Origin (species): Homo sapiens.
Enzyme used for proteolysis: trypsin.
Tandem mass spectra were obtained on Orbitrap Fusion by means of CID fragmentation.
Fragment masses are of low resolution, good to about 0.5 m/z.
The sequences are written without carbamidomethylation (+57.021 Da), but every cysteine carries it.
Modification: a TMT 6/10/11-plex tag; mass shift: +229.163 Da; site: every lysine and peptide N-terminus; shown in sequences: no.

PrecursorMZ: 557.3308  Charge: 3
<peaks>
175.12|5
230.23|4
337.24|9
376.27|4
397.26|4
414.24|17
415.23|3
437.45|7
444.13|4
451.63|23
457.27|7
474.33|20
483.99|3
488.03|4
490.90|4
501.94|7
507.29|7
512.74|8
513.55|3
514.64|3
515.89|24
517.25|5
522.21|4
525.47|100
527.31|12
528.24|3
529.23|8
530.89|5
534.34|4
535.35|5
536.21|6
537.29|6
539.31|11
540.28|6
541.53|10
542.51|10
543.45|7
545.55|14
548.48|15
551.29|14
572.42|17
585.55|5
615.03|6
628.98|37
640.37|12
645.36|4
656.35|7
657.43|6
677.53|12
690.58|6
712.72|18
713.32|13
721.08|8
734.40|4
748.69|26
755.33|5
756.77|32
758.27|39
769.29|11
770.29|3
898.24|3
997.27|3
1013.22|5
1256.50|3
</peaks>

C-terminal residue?
Arginine [R].

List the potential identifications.
SSIRVEEIIPAAR (prob. 99%)

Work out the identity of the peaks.
175.12 y_1; 337.24 b_4(2+); 397.26 y_4-NH3; 414.24 y_4; 415.23 y_4 M+1; 451.63 b_6(2+); 515.89 b_7(2+); 517.25 b_3; 527.31 y_5; 528.24 y_5 M+1; 551.29 prec-H2O(3+); 572.42 b_8(2+); 628.98 b_9(2+); 640.37 y_6; 656.35 b_4-NH3; 677.53 y_12(2+) or b_10(2+); 712.72 b_11(2+); 748.69 b_12(2+); 769.29 y_7; 770.29 y_7 M+1

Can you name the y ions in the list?
y1, y4, y5, y6 and y7.

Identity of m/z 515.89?
Peak m/z 515.89 -> b_7(2+): the first 7 residues (SSIRVEE), charge 2+.

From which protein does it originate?
Ubiquitin carboxyl-terminal hydrolase 24 (USP24, Q9UPU5), residues 1304 to 1316.

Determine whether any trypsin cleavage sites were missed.
missed=1; after R4.